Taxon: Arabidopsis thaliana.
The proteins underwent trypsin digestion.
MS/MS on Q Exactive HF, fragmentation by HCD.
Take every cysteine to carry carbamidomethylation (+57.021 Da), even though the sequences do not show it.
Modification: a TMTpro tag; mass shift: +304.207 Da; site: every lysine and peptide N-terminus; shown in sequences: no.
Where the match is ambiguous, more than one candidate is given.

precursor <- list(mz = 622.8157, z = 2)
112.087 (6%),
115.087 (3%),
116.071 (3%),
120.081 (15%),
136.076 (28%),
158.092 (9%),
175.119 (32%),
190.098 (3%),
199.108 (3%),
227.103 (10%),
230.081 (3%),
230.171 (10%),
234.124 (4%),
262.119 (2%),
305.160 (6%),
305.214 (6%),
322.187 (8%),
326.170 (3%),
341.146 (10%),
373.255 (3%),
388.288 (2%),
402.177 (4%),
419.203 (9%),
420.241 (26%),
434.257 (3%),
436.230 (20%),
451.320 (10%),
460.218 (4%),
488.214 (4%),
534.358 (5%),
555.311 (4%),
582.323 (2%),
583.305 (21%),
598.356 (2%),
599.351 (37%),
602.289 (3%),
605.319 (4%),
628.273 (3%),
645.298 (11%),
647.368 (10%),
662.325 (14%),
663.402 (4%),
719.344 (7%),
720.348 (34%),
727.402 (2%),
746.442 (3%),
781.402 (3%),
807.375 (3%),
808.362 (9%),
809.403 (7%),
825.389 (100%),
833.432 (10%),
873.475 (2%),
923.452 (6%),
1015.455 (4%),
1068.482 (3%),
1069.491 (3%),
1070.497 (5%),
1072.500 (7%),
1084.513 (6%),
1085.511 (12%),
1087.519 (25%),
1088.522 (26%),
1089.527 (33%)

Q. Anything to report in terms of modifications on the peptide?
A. No, there is none to report.

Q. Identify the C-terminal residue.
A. Arginine (R)

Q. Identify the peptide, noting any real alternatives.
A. DYPENFR [almost certain, 98%]

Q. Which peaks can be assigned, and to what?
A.
  112.09 imm. R-NH3
  120.08 imm. F
  136.08 imm. Y
  158.09 y(1)-NH3
  175.12 y(1)
  199.11 PE-CO internal
  227.10 PE internal
  234.12 NF-CO internal
  262.12 NF internal
  305.16 y(2)-NH3
  305.21 tag ion
  322.19 y(2)
  341.15 PEN internal
  419.20 y(3)-NH3
  420.24 b(1)
  436.23 y(3)
  488.21 PENF internal
  555.31 a(2)
  583.31 b(2)
  645.30 y(5)-NH3
  662.33 y(5)
  781.40 a(4)
  807.38 y(6)-H2O
  808.36 y(6)-NH3
  809.40 b(4)
  825.39 y(6)

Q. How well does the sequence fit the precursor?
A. Using the theoretical m/z of 622.8152, one obtains an error of +0.8 ppm.

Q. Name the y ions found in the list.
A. y1, y2, y3, y5 and y6.